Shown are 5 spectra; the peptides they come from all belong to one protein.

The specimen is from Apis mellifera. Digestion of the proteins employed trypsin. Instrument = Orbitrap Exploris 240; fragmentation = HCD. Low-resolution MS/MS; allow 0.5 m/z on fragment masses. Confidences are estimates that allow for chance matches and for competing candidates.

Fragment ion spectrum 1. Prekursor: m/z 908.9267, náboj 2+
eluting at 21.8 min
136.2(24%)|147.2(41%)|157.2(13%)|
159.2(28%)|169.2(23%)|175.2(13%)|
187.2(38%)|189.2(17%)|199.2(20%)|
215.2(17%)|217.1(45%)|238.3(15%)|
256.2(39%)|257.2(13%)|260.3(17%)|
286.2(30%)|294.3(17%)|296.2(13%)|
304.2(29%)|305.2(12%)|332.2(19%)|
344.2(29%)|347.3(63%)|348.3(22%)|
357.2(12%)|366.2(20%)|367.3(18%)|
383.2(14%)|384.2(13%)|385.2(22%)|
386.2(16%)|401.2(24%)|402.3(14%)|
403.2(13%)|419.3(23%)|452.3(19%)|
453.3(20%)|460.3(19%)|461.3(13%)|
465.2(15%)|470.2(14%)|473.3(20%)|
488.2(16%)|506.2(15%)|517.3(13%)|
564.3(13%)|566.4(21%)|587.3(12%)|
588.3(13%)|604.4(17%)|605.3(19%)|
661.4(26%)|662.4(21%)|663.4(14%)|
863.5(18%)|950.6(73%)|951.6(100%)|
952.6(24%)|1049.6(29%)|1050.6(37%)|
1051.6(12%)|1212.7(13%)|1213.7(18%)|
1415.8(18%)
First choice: VSSESDYVSSDSNISIK, probability 99%
Annotated peaks: 147.2 is y1, 260.3 is y2, 347.3 is y3, 460.3 is y4, 661.4 is y6, 863.5 is y8, 950.6 is y9, 1049.6 is y10, 1212.7 is y11, 187.2 is b2, 403.2 is b4, 605.3 is b6, 169.2 is b2-18, 256.2 is b3-18, 385.2 is b4-18, 587.3 is b6-18, 159.2 is a2, 136.2 is immonium Y

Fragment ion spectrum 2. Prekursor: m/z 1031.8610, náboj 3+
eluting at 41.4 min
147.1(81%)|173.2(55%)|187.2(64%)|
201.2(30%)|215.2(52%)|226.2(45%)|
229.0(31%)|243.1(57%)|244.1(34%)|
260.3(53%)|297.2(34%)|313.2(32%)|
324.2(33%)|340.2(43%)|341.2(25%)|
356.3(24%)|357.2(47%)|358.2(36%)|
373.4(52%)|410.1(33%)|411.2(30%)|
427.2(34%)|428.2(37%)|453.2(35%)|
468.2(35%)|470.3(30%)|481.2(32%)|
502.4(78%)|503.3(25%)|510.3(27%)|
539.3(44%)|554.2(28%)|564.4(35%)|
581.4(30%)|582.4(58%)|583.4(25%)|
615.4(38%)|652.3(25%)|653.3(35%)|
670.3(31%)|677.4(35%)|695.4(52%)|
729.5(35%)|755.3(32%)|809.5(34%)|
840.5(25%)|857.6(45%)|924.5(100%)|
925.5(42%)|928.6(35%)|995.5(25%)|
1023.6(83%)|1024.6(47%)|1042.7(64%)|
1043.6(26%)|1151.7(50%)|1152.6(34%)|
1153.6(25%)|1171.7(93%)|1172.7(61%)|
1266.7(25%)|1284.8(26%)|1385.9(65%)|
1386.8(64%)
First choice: ITEHTINDVQNNESITIENAQNIELIK, probability 99%
Annotated peaks: 147.1 is y1, 260.3 is y2, 373.4 is y3, 502.4 is y4, 615.4 is y5, 729.5 is y6, 857.6 is y7, 928.6 is y8, 1042.7 is y9, 1171.7 is y10, 1284.8 is y11, 1385.9 is y12, 215.2 is b2, 481.2 is b4, 582.4 is b5, 695.4 is b6, 809.5 is b7, 924.5 is b8, 1023.6 is b9, 1151.7 is b10, 755.3 is b13^2+, 356.3 is y3-17, 840.5 is y7-17, 564.4 is b5-18, 677.4 is b6-18, 187.2 is a2, 995.5 is a9, 503.3 is y4 isotope, 583.4 is b5 isotope, 925.5 is b8 isotope, 1024.6 is b9 isotope, 1043.6 is y9 isotope, 1152.6 is b10 isotope, 1172.7 is y10 isotope, 1386.8 is y12 isotope

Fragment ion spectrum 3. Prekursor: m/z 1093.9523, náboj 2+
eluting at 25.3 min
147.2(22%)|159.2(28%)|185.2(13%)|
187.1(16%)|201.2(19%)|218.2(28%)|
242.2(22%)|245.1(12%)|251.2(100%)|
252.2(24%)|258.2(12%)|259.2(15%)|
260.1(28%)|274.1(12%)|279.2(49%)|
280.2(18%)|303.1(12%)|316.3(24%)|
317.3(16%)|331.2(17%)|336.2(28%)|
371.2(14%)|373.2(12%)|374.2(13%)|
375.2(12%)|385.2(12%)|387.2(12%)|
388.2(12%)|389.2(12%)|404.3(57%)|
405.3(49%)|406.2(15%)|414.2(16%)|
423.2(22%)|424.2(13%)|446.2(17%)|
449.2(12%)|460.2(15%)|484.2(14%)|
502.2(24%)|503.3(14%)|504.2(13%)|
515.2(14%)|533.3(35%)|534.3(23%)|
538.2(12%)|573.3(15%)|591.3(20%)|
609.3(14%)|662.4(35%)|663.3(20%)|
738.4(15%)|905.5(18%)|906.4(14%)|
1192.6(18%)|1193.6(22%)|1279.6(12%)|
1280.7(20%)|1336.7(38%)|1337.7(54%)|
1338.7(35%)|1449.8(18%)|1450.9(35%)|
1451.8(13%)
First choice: DYGSDAELGSGTENEEEWAK, probability 99%
Annotated peaks: 147.2 is y1, 218.2 is y2, 404.3 is y3, 533.3 is y4, 662.4 is y5, 905.5 is y7, 1192.6 is y10, 1279.6 is y11, 1336.7 is y12, 1449.8 is y13, 279.2 is b2, 336.2 is b3, 423.2 is b4, 538.2 is b5, 609.3 is b6, 738.4 is b7, 201.2 is y2-17, 387.2 is y3-17, 591.3 is b6-18, 251.2 is a2, 159.2 is immonium W

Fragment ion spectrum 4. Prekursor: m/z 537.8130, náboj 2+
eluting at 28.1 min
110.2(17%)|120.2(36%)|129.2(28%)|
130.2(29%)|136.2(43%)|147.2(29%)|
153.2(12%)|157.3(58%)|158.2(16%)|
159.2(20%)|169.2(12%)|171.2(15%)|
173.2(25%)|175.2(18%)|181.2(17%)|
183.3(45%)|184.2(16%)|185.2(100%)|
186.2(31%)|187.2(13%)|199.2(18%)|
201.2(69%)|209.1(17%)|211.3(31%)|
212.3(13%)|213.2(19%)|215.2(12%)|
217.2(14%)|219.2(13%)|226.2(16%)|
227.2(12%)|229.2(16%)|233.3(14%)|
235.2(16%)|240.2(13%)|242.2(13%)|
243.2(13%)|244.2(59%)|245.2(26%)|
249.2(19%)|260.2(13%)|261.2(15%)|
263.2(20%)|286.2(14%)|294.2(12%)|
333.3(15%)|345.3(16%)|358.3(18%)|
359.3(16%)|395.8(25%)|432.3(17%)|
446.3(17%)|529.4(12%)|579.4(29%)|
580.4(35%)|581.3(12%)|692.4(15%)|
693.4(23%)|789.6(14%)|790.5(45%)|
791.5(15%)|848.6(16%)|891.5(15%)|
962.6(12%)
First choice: IATPIFSTPK, probability 99%
Annotated peaks: 147.2 is y1, 244.2 is y2, 345.3 is y3, 432.3 is y4, 579.4 is y5, 692.4 is y6, 789.6 is y7, 185.2 is b2, 286.2 is b3, 129.2 is y1-18, 130.2 is y1-17, 226.2 is y2-18, 157.3 is a2, 120.2 is immonium F

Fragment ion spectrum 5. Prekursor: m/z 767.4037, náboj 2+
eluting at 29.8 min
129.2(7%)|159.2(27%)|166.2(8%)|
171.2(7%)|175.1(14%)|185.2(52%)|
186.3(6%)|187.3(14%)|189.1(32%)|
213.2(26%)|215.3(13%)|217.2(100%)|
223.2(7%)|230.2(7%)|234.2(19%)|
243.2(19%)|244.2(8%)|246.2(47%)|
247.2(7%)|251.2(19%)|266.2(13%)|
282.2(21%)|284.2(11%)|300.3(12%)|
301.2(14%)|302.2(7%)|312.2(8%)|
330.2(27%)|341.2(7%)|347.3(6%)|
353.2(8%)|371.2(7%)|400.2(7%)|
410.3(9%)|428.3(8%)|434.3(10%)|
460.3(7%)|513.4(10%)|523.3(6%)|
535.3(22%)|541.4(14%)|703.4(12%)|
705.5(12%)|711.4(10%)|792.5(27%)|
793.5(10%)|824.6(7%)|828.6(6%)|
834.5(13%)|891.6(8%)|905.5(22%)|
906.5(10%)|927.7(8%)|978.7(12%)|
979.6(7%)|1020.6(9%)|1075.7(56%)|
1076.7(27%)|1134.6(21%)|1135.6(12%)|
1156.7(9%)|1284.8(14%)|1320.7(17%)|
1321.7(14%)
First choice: SEIEPSVSGITSISK, probability 99%
Annotated peaks: 234.2 is y2, 347.3 is y3, 434.3 is y4, 535.3 is y5, 705.5 is y7, 353.2 is y7^2+, 792.5 is y8, 891.6 is y9, 978.7 is y10, 1075.7 is y11, 217.2 is b2, 330.2 is b3, 129.2 is y1-18, 312.2 is b3-18, 189.1 is a2, 793.5 is y8 isotope, 979.6 is y10 isotope, 1076.7 is y11 isotope

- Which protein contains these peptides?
  Restin homolog (LOC100576717, A0A7M7GAZ3).

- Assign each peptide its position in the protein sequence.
  ITEHTINDVQNNESITIENAQNIELIK (87-113), IATPIFSTPK (1029-1038), SEIEPSVSGITSISK (1049-1063), VSSESDYVSSDSNISIK (1068-1084), DYGSDAELGSGTENEEEWAK (1166-1185).

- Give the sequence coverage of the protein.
  The sequence coverage is 89 of 1389 residues, equal to 6%.